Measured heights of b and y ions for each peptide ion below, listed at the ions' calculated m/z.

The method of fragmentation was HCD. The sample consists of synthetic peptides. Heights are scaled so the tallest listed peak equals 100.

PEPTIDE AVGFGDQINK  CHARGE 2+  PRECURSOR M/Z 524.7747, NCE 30
147.113 <9> (y1)
171.113 <54> (b2)
228.134 <16> (b3)
261.156 <11> (y2)
374.240 <5> (y3)
375.203 <3> (b4)
411.211 <6> (y7^2+)
439.722 <4> (y8^2+)
489.256 <6> (y9^2+)
502.298 <6> (y4)
547.251 <1> (b6)
617.325 <6> (y5)
674.347 <39> (y6)
788.394 <1> (b8)
821.415 <11> (y7)
878.437 <100> (y8)
977.505 <1> (y9)

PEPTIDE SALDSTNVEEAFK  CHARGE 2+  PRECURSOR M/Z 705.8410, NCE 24
147.113 <38> (y1)
159.076 <59> (b2)
272.160 <39> (b3)
294.181 <17> (y2)
365.218 <18> (y3)
387.187 <40> (b4)
474.219 <12> (b5)
494.261 <17> (y4)
575.267 <5> (b6)
623.304 <34> (y5)
626.806 <63> (y11^2+)
722.372 <22> (y6)
788.378 <10> (b8)
836.415 <43> (y7)
937.463 <46> (y8)
1024.495 <72> (y9)
1139.521 <100> (y10)
1252.606 <21> (y11)

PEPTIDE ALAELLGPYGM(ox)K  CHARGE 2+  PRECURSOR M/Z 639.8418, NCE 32
147.113 <4> (y1)
185.128 <67> (b2)
256.166 <29> (b3)
294.148 <5> (y2)
334.657 <1> (y6^2+)
351.170 <15> (y3)
385.208 <37> (b4)
391.199 <1> (y7^2+)
447.741 <1> (y8^2+)
498.292 <20> (b5)
514.233 <3> (y4)
611.286 <28> (y5)
611.376 <2> (b6)
668.307 <100> (y6)
781.391 <49> (y7)
894.475 <22> (y8)
1023.518 <13> (y9)
1094.555 <21> (y10)

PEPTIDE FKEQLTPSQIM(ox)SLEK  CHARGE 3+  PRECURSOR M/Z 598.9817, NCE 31
147.113 <13> (y1)
267.140 <2> (b4^2+)
276.171 <11> (b2)
312.157 <2> (y5^2+)
323.682 <3> (b5^2+)
368.699 <5> (y6^2+)
374.205 <19> (b6^2+)
389.239 <6> (y3)
405.213 <8> (b3)
422.732 <7> (b7^2+)
432.728 <1> (y7^2+)
466.248 <3> (b8^2+)
476.271 <24> (y4)
524.771 <100> (y9^2+)
530.277 <2> (b9^2+)
533.272 <15> (b4)
575.295 <11> (y10^2+)
586.819 <1> (b10^2+)
623.307 <52> (y5)
646.356 <22> (b5)
736.391 <52> (y6)
747.404 <40> (b6)
824.916 <1> (b14^2+)
864.450 <29> (y7)
931.488 <5> (b8)
951.482 <36> (y8)
1048.534 <62> (y9)
1059.547 <8> (b9)
1149.582 <2> (y10)
1172.631 <1> (b10)

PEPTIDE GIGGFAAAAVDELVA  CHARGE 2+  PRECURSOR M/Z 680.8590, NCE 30
171.113 <16> (b2)
189.123 <76> (y2)
285.156 <8> (b4)
432.224 <10> (b5)
503.261 <12> (b6)
546.277 <13> (y5)
574.298 <17> (b7)
645.336 <35> (b8)
645.345 <35> (y6)
716.373 <32> (b9)
716.383 <32> (y7)
815.441 <22> (b10)
930.468 <28> (b11)
1059.510 <100> (b12)
1172.595 <27> (b13)

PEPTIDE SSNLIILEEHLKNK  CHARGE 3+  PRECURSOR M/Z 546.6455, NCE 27
147.113 <5> (y1)
175.071 <19> (b2)
261.156 <7> (y2)
289.114 <18> (b3)
384.722 <2> (y6^2+)
389.251 <4> (y3)
402.198 <17> (b4)
449.243 <6> (y7^2+)
502.335 <4> (y4)
505.785 <23> (y8^2+)
515.282 <6> (b5)
562.327 <84> (y9^2+)
618.869 <100> (y10^2+)
639.394 <4> (y5)
675.411 <37> (y11^2+)
732.433 <66> (y12^2+)
768.436 <7> (y6)
775.949 <12> (y13^2+)
897.479 <9> (y7)
1010.563 <13> (y8)
1123.647 <8> (y9)
1236.731 <1> (y10)

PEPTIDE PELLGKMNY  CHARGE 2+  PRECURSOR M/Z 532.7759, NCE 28
182.081 <17> (y1)
227.103 <100> (b2)
296.124 <9> (y2)
340.187 <52> (b3)
385.217 <1> (b7^2+)
419.728 <3> (y7^2+)
427.165 <5> (y3)
442.239 <9> (b8^2+)
453.271 <14> (b4)
555.260 <6> (y4)
612.281 <55> (y5)
638.387 <5> (b6)
725.365 <53> (y6)
769.428 <10> (b7)
838.449 <87> (y7)
883.471 <9> (b8)
967.492 <34> (y8)

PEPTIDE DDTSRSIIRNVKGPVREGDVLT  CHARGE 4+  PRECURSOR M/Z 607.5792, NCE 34
120.066 <13> (y1)
231.061 <1> (b2)
233.150 <2> (y2)
332.109 <1> (b3)
481.595 <1> (b13^3+)
513.946 <1> (b14^3+)
522.775 <1> (b9^2+)
575.242 <1> (b5)
579.797 <1> (b10^2+)
599.003 <1> (b16^3+)
629.331 <1> (b11^2+)
642.017 <1> (b17^3+)
661.024 <6> (b18^3+)
693.378 <5> (b12^2+)
699.366 <100> (b19^3+)
721.889 <1> (b13^2+)
732.389 <24> (b20^3+)
770.084 <10> (b21^3+)
770.416 <15> (b14^2+)
770.434 <15> (y14^2+)
775.358 <1> (b7)
819.950 <1> (b15^2+)
888.442 <1> (b8)
1042.553 <1> (y10)

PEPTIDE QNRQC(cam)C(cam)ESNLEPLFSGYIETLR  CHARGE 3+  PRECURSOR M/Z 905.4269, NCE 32
175.119 <13> (y1)
389.251 <7> (y3)
488.690 <9> (b7^2+)
518.293 <5> (y4)
589.227 <19> (b9^2+)
631.377 <7> (y5)
645.769 <16> (b10^2+)
648.353 <18> (y11^2+)
794.441 <6> (y6)
851.462 <23> (y7)
938.494 <40> (y8)
1085.563 <55> (y9)
1198.647 <14> (y10)
1236.586 <6> (y20^2+)
1295.699 <100> (y11)
1419.574 <28> (b11)
1424.742 <15> (y12)

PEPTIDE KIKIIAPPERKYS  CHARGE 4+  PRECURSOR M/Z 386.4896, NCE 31
106.050 <6> (y1)
199.108 <1> (y3^2+)
242.186 <9> (b2)
269.113 <2> (y2)
277.158 <1> (y4^2+)
292.824 <4> (y7^3+)
298.728 <1> (b5^2+)
334.247 <1> (b6^2+)
354.198 <1> (y9^3+)
370.281 <4> (b3)
382.773 <1> (b7^2+)
390.206 <23> (y6^2+)
397.208 <1> (y3)
434.591 <2> (y11^3+)
438.732 <100> (y7^2+)
472.285 <1> (y12^3+)
474.251 <21> (y8^2+)
483.365 <3> (b4)
530.793 <2> (y9^2+)
553.309 <2> (y4)
587.335 <2> (y10^2+)
596.449 <1> (b5)
651.382 <1> (y11^2+)
667.487 <1> (b6)
682.352 <3> (y5)
779.405 <38> (y6)
876.457 <7> (y7)
947.495 <2> (y8)

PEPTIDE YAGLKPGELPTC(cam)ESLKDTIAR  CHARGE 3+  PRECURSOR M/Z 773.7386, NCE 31
175.119 <17> (y1)
235.108 <16> (b2)
246.156 <4> (y2)
292.129 <65> (b3)
352.208 <4> (y6^2+)
405.213 <17> (b4)
452.267 <7> (y8^2+)
460.288 <17> (y4)
516.788 <3> (y9^2+)
533.308 <5> (b5)
564.308 <3> (b11^2+)
575.315 <21> (y5)
596.803 <4> (y10^2+)
647.327 <5> (y11^2+)
695.853 <49> (y12^2+)
703.410 <22> (y6)
752.395 <15> (y13^2+)
816.494 <8> (y7)
845.427 <9> (y15^2+)
893.954 <100> (y16^2+)
903.526 <16> (y8)
929.509 <18> (b9)
958.001 <19> (y17^2+)
1032.568 <14> (y9)
1043.054 <4> (y19^2+)
1127.609 <3> (b11)
1192.599 <9> (y10)
1293.647 <7> (y11)
1390.699 <34> (y12)
1503.784 <2> (y13)
1689.848 <2> (y15)

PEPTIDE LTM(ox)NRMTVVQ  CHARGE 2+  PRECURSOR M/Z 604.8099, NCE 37
147.076 <100> (y1)
215.139 <27> (b2)
246.145 <21> (y2)
382.183 <7> (b6^2+)
432.707 <13> (b7^2+)
763.359 <5> (b6)
864.407 <33> (b7)
963.475 <46> (b8)
994.481 <7> (y8)
1062.543 <18> (b9)